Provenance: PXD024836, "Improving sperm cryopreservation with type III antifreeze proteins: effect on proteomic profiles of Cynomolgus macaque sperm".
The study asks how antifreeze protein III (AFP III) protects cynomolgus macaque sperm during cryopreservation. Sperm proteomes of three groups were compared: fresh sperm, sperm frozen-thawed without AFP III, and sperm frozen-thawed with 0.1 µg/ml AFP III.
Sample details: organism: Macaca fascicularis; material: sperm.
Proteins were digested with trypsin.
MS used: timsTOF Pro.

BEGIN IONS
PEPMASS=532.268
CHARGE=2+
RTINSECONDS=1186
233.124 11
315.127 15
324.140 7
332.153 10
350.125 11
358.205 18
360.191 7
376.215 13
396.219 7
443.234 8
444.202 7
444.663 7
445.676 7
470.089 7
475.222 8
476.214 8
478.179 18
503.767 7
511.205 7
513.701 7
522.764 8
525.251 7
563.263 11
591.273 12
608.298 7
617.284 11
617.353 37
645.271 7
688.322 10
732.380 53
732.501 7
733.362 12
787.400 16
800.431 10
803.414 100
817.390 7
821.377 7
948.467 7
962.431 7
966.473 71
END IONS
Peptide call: PYADQLQTK
Certainty: 99%
Formula: C47H74N12O16 | Calculated monoisotopic mass: 1062.5346 Da | Intensity explained: 58% | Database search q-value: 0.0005 | Termini: one end was not made by the enzyme
Peaks accounted for: [(803.414, "y7"), (966.473, "y8"), (732.380, "y6"), (617.353, "y5"), (358.205, "y3-H2O"), (315.127, "internal ADQ"), (376.215, "y3"), (233.124, "a2"), (332.153, "b3"), (688.322, "b6"), (948.467, "y8-H2O")]